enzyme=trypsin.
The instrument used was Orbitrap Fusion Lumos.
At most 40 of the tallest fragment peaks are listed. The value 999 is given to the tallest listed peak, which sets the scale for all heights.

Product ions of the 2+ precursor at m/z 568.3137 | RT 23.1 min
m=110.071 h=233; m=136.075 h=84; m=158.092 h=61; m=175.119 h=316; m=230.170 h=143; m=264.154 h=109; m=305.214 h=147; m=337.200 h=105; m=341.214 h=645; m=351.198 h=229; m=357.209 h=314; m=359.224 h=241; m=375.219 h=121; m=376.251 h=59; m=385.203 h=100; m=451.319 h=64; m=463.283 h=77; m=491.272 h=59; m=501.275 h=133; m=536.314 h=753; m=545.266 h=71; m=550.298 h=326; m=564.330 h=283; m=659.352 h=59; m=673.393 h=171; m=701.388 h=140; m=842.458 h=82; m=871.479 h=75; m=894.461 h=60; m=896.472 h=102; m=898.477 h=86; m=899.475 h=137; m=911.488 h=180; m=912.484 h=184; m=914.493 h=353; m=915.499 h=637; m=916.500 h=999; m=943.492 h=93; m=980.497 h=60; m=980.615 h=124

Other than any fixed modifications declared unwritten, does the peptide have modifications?
Yes, the peptide bears a TMTpro tag on the N-terminus and oxidation on M6.

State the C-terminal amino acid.
The residue is arginine (R).

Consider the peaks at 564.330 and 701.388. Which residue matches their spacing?
Gap 137.058: histidine (H), residue mass 137.059.

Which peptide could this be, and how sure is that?
[+304.2071]-SATHLM[+15.9949]R
Certainty: 95%

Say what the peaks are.
110.071 -> immonium H | 158.092 -> y1-NH3 | 175.119 -> y1 | 305.214 -> tag ion | 351.198 -> b4++ | 463.283 -> b2 | 536.314 -> parent-CH4SO++ | 564.330 -> b3 | 673.393 -> a4 | 701.388 -> b4 | 943.492 -> b6-H2O

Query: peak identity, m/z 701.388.
The ion b4 accounts for m/z 701.388: the first 4 residues (SATH), charge 1+.

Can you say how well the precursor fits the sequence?
m/z calculated: 568.3143. Resulting error: -1.0 ppm.